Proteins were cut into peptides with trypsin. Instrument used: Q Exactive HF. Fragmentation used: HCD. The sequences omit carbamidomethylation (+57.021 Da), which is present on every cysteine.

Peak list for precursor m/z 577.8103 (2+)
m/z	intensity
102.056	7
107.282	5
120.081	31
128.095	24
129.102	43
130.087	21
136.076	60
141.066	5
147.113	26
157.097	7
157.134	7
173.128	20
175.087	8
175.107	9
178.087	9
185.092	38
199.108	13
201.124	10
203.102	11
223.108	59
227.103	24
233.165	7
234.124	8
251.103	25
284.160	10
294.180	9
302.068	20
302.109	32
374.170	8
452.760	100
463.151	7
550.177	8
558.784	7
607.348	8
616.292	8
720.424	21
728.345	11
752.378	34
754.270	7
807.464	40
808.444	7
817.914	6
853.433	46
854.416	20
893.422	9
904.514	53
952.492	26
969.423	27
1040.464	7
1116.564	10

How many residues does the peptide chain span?
Length: 10 residues.

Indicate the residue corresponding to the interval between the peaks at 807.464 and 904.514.
A difference of 97.050 is observed; it matches proline (P), residue mass 97.053.

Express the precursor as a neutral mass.
1153.606 Da, i.e. (m/z − 1.00728) × 2.

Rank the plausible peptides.
YSPSLELAFK (99%)

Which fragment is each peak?
immonium E (102.056); immonium F (120.081); y1-H2O (129.102); y1-NH3 (130.087); immonium Y (136.076); y1 (147.113); internal SP-CO (157.097); internal SL-CO (173.128); internal SP (185.092); internal SL (201.124); a2 (223.108); b2 (251.103); y2 (294.180); y8 2+ (452.760); y5 (607.348); y6 (720.424); y7 (807.464); y8 (904.514)

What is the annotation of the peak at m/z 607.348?
Assignment for m/z 607.348: y5, i.e. the last 5 residues (ELAFK), charge 1+.

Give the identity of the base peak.
m/z 452.760 is labelled y8 2+, which refers to the last 8 residues (PSLELAFK), charge 2+.

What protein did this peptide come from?
Transcriptional regulator (BSQ49_11430, A0A3S6QRK6, Liquorilactobacillus hordei), residues 38 to 47.

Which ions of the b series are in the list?
b2.